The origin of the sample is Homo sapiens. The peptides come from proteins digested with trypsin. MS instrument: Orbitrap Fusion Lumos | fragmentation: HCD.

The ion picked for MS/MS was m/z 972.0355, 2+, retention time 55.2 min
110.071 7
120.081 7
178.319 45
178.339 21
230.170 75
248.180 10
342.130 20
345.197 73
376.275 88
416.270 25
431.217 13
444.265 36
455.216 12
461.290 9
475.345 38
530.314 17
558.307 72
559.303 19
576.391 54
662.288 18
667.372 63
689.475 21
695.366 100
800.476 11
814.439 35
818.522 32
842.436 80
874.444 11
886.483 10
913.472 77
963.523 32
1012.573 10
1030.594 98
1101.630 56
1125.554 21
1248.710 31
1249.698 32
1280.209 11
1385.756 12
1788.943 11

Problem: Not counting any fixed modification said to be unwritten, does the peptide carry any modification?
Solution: Yes. On the peptide: a TMT 6/10/11-plex tag on the N-terminus and a TMT 6/10/11-plex tag on K13.

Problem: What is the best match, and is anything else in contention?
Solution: (+229.16)-DVNHFAPDELTVK(+229.16)
Probability: 0.99

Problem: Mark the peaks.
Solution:
110.071,immonium H
120.081,immonium F
230.170,whole tag
342.130,int(PDE)
345.197,b1
376.275,y1
416.270,a2
444.265,b2
455.216,int(PDEL)
475.345,y2
530.314,a3
558.307,b3
576.391,y3
667.372,a4
689.475,y4
695.366,b4
814.439,a5
818.522,y5
842.436,b5
913.472,b6
963.523,p-NH3^2
1030.594,y7
1101.630,y8
1125.554,b8
1248.710,y9
1385.756,y10